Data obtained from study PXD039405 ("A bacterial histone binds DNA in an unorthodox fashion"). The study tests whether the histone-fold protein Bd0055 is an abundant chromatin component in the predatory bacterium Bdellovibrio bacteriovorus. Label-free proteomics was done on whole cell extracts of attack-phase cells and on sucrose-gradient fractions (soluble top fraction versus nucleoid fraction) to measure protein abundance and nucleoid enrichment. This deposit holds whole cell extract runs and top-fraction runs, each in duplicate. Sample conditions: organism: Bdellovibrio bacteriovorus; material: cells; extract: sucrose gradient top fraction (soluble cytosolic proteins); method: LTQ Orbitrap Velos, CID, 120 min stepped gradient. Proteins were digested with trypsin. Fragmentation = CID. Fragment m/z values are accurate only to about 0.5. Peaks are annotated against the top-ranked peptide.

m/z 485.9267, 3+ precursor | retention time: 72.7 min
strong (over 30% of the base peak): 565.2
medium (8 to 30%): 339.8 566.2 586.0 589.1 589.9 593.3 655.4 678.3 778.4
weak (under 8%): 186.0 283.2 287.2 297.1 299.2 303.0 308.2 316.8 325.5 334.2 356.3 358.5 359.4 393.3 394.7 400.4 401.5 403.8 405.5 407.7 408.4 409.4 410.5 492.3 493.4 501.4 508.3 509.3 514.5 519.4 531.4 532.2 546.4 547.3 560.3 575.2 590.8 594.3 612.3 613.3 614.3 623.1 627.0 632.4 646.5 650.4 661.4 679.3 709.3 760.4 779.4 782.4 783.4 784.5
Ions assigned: y3 (393.3); y4 (508.3); y5 (565.2); y6 (678.3); y6 2+ (339.8); b3 (308.2); b5 (492.3); b6 (593.3); b7 (650.4); b8 (778.4); b13 2+ (655.4); y5-H2O (547.3); b5 isotope (493.4); y4 isotope (509.3); y5 isotope (566.2); b6 isotope (594.3); y6 isotope (679.3); b8 isotope (779.4)
Call: GHLALTGQLGDVM(+15.99)K
P(correct): 99%
Error: +2.1 ppm | Explained intensity: 58% | Cleavages seen: 9 of 13 | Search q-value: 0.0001 | Protein's organism: Bdellovibrio bacteriovorus | Observed mass: 1454.758 Da | Order not fixed by the main ion series: G1-L3, A4-L5, V12-M13